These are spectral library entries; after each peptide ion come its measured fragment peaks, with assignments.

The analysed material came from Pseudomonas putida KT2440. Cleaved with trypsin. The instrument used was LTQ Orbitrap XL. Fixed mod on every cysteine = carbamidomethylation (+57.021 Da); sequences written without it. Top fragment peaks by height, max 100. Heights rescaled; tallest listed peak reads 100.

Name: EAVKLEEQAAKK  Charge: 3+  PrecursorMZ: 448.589
mz=101.071 relInt=6 id=imm. Q, mz=102.055 relInt=36 id=a1, mz=129.102 relInt=100 id=y1-H2O, mz=130.086 relInt=3 id=y1-NH3,
mz=147.113 relInt=10 id=y1, mz=155.081 relInt=12, mz=173.091 relInt=6 id=a2, mz=183.077 relInt=2 id=b2-H2O,
mz=199.180 relInt=27, mz=200.139 relInt=10 id=int. AK, mz=209.145 relInt=2 id=y4²⁺, mz=227.175 relInt=2,
mz=336.194 relInt=15, mz=346.244 relInt=6 id=y3, mz=392.734 relInt=3, mz=417.282 relInt=22 id=y4,
mz=442.585 relInt=40 id=precursor-H2O³⁺, mz=472.253 relInt=7, mz=514.294 relInt=6 id=y9-NH3²⁺, mz=522.802 relInt=3 id=y9²⁺,
mz=523.319 relInt=14 id=b5-H2O, mz=528.311 relInt=10 id=y5-NH3, mz=545.339 relInt=5 id=y5, mz=572.336 relInt=5 id=y10²⁺,
mz=652.360 relInt=11 id=b6-H2O, mz=671.381 relInt=35, mz=798.439 relInt=2
Match confidence: 99%